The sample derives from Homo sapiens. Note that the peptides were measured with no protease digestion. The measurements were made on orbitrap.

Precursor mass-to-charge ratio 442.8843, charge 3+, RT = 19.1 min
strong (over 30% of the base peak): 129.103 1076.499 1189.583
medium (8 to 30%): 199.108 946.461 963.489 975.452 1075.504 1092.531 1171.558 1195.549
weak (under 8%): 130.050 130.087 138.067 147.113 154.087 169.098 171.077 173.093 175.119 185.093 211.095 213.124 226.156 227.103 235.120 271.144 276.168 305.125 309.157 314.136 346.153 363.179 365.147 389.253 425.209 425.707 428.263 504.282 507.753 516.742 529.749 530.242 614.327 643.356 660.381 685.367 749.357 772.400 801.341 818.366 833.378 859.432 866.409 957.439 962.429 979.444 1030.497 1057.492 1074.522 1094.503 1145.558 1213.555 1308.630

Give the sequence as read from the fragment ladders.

Precursor (3+) at m/z 442.8843: neutral mass 1325.631 Da.

y fragments, read from the C-terminus, starting with one water and one proton (19.018):
y? 389.253: +370.235 = a gap, not read here
y? 504.282: +115.029 = D
y? 660.381: +156.099 = R
y? 963.489: +303.108 = a gap, not read here
y? 1092.531: +129.042 = E
y? 1189.583: +97.052 = P
What is left from the last y ion to MH+: 137.06 = H

From the N-terminus, the b series, with one proton (1.007) as its origin:
b2 235.120: +234.113 = perhaps A + Y, or F + S, or H + P (order unknown)
b? 1094.503: +859.383 = a gap, not read here
b? 1195.549: +101.046 = T
Mass difference, last b ion to MH+ minus H2O: 113.08 = L/I

Given the precursor mass, the b ion at 1094.503 and the y ion at 389.253 break bonds that are 156.11 apart: R

Putting the steps together: HPE[303.108 Da]RDRTL. This is not a full sequence. Mass does not tell L from I, so L stands for either.

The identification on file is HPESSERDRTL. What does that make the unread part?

SSE accounts for the 303.108 gap (calc. 303.107).
Its calculated mass is 1325.632 Da, and the precursor gives 1325.631.

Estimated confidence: near certain, 99%
Annotation: 199.108: int. PE-CO, 227.103: int. PE, 235.120: b2, 314.136: int. PES, 346.153: b3-H2O, 389.253: y3, 504.282: y4, 643.356: y5-NH3, 660.381: y5, 772.400: y6-NH3, 859.432: y7-NH3, 946.461: y8-NH3, 963.489: y8, 1074.522: y9-H2O, 1075.504: y9-NH3, 1076.499: b9-H2O, 1092.531: y9, 1094.503: b9, 1189.583: y10, 1195.549: b10